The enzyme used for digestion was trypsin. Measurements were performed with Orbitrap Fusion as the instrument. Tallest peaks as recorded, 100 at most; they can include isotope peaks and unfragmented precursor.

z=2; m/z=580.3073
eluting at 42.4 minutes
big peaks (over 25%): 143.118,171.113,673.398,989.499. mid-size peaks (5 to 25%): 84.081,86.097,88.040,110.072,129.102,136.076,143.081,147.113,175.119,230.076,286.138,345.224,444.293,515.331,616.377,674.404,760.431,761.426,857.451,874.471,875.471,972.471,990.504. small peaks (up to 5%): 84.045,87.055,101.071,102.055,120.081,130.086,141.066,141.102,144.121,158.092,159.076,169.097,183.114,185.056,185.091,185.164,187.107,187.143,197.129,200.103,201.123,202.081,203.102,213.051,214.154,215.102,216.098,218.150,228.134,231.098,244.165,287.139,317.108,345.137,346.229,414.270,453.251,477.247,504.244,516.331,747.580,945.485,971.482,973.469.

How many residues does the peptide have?
12 residues long.

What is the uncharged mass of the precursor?
1158.600 Da. Working: subtract the proton mass 1.00728 from the m/z, then multiply by 2.

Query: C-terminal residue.
Arginine, R.

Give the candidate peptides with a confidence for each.
AVDNSGTAVGIR, probability 99%

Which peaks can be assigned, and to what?
imm L/I 86.097 | imm N 87.055 | imm D 88.040 | internal GT-H2O 141.066 | a2 143.118 | a2 isotope 144.121 | y1-NH3 158.092 | internal GT 159.076 | b2 171.113 | y1 175.119 | internal VD-CO 187.107 | internal NS 202.081 | internal VD 215.102 | internal AVG 228.134 | internal DN 230.076 | b3 286.138 | b3 isotope 287.139 | internal DNS 317.108 | y3 345.224 | y3 isotope 346.229 | y4 444.293 | y5 515.331 | y5 isotope 516.331 | y6 616.377 | y7 673.398 | y7 isotope 674.404 | y8 760.431 | y9-NH3 857.451 | y9 874.471 | y9 isotope 875.471 | y10-H2O 971.482 | y10-NH3 972.471 | y10-NH3 isotope 973.469 | y10 989.499 | y10 isotope 990.504

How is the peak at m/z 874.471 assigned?
m/z 874.471 corresponds to y9, i.e. the last 9 residues (NSGTAVGIR), charge 1+.

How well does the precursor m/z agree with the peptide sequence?
The error is +0.6 ppm relative to the theoretical m/z of 580.3069.